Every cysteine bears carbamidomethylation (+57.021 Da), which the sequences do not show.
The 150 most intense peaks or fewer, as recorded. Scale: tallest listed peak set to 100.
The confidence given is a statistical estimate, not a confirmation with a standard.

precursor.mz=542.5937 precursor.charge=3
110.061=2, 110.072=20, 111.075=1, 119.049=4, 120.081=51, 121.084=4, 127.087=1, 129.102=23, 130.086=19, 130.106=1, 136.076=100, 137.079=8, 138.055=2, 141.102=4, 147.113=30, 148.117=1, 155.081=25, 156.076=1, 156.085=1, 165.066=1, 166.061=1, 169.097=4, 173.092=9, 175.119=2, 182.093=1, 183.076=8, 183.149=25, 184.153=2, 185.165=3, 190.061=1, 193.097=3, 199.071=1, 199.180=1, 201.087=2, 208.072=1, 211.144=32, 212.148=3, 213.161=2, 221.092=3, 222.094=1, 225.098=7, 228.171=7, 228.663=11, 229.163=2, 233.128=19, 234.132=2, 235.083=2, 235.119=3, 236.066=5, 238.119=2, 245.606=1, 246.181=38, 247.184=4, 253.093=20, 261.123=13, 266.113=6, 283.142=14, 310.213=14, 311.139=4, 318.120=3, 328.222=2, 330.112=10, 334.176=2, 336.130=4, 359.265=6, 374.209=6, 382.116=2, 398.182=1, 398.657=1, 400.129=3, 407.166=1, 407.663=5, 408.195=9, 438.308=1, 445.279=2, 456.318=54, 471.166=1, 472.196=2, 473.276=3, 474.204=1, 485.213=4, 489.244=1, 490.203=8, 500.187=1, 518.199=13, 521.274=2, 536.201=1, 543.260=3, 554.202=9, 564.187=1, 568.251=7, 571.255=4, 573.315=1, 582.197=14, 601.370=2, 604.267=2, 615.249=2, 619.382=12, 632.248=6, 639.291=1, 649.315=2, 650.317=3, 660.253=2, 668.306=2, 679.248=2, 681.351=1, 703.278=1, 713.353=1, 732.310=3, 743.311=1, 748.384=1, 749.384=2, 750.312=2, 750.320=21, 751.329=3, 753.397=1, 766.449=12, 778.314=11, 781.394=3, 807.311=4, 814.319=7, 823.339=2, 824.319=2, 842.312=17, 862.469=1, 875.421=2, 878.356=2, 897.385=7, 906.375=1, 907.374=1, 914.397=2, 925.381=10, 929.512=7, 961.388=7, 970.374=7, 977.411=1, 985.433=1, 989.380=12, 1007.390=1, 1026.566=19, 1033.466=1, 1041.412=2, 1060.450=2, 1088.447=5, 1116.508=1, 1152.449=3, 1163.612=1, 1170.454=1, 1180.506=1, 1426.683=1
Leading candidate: EAM[+15.9949]DHPYFYPIVK 99%
Elemental formula: C77H108N16O21S
Monoisotopic mass: 1624.7596 Da
Error: -0.2 ppm
Intensity explained: 71%
Backbone bonds with an ion: 9 of 12
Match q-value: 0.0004
Observed mass: 1624.759 Da
Order taken from the database: E1-A2, M3-H5
Labelled peaks: immonium H (110.072) | immonium H iso1 (111.075) | immonium F (120.081) | immonium F iso1 (121.084) | y1-H2O (129.102) | y1-NH3 (130.086) | y1-H2O iso1 (130.106) | immonium Y (136.076) | immonium Y iso1 (137.079) | y1 (147.113) | y1 iso1 (148.117) | a2 (173.092) | b2-H2O (183.076) | PI-CO internal (183.149) | PI-CO internal iso1 (184.153) | IV-CO internal (185.165) | b2 (201.087) | PI internal (211.144) | PI internal iso1 (212.148) | IV internal (213.161) | DH-CO internal (225.098) | y2-H2O (228.171) | y4^2+ (228.663) | y4^2+ iso1 (229.163) | PY-CO internal (233.128) | PY-CO internal iso1 (234.132) | HP internal (235.119) | y2 (246.181) | y2 iso1 (247.184) | DH internal (253.093) | PY internal (261.123) | YF-CO internal (283.142) | PIV internal (310.213) | YF internal (311.139) | b3-H2O (330.112) | y3 (359.265) | YPI internal (374.209) | HPY internal (398.182) | M[+15.9949]DH internal (400.129) | PYF internal (408.195) | y4-H2O (438.308) | y4 (456.318) | AM[+15.9949]DH internal (471.166) | YPIV internal (473.276) | YFY internal (474.204) | FYPI internal (521.274) | PYFY internal (571.255) | b5-H2O (582.197) | y5 (619.382) | PYFYP internal (668.306) | b6-H2O (679.248) | y11-CH4SO^2+ (681.351) | y11^2+ (713.353) | y6 (766.449) | PYFYPI internal (781.394) | b7-H2O (842.312) | y7 (929.512) | b8-H2O (989.380) | b8 (1007.390) | y8 (1026.566) | b9-H2O (1152.449) | b9 (1170.454)

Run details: The study covers Spodoptera frugiperda and Trichoplusia ni. Sample conditions: strain: Sf21; material: cells; extract: tryptic peptides, high pH reversed-phase prefractionated; method: MaxQuant Andromeda peak list, HCD FTMS. Digested with trypsin. Multiply charged fragments may be listed at their singly charged m/z, since the data were charge-deconvoluted.